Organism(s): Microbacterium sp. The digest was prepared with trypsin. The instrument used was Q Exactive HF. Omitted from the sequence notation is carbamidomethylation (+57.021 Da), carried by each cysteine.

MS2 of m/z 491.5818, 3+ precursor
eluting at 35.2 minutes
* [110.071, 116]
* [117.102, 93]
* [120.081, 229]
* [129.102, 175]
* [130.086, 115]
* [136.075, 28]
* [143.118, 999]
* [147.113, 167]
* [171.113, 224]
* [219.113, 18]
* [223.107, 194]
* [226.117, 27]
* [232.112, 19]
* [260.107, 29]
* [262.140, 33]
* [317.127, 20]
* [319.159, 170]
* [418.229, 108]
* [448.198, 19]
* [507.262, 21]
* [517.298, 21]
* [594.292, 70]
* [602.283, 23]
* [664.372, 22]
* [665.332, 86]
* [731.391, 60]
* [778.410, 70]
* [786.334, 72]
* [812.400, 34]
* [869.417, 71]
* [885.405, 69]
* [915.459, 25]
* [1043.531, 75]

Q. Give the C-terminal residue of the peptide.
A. K, lysine.

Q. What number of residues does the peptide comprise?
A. It contains 14 residues.

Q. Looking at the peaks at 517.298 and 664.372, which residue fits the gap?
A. The spacing comes out at 147.074. That corresponds to phenylalanine (F), residue mass 147.068.

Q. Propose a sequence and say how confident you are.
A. GIVCGAHNFVVGDK
How sure: very strong, 99%

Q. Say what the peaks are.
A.
mz,ion
110.071,imm(H)
120.081,imm(F)
129.102,y1-H2O
130.086,y1-NH3
143.118,a2
147.113,y1
171.113,b2
232.112,int. VC-CO
260.107,int. VC
262.140,y2
317.127,int. VCG
319.159,y3
418.229,y4
517.298,y5
602.283,y11 2+
664.372,y6
778.410,y7
1043.531,y10

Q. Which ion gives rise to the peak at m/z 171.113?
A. mz=171.113; ion=b2; description=the first 2 residues (GI), charge 1+

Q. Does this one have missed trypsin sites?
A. No missed sites.